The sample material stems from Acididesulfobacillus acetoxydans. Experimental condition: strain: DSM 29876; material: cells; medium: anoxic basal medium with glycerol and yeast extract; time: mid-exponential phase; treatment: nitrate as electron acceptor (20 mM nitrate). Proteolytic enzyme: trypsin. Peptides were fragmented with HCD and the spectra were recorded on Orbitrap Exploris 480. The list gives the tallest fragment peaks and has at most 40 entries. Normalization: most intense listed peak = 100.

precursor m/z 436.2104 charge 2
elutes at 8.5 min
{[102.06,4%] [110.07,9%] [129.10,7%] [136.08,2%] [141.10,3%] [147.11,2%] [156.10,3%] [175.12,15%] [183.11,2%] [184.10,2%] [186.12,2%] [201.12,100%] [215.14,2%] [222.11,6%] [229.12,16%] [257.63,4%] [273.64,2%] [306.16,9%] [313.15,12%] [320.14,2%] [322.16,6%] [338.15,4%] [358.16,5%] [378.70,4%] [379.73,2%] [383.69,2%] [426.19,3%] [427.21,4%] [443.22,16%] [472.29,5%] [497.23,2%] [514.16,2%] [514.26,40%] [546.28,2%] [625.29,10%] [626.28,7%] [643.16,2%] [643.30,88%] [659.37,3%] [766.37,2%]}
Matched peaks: y1 = 175.12 | y2 = 306.16 | y3 = 443.22 | y4 = 514.26 | y4^2 = 257.63 | y5 = 643.30 | y5^2 = 322.16 | y6^2 = 378.70 | b2 = 229.12 | b3 = 358.16 | y3-NH3 = 426.19 | y4-NH3 = 497.23 | y5-H2O = 625.29 | y5-H2O^2 = 313.15 | a2 = 201.12 | EAH-H2O internal = 320.14 | EAH internal = 338.15 | immonium E = 102.06 | immonium H = 110.07
Proposed peptide: DIEAHMR
Match confidence: 0.99
PTMs: none | Formula: C35H58N12O12S | Precursor mass error: +5.1 ppm | Intensity explained: 84% | Bond coverage: 6 of 6 | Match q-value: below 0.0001 | Residues whose order the peaks leave open: none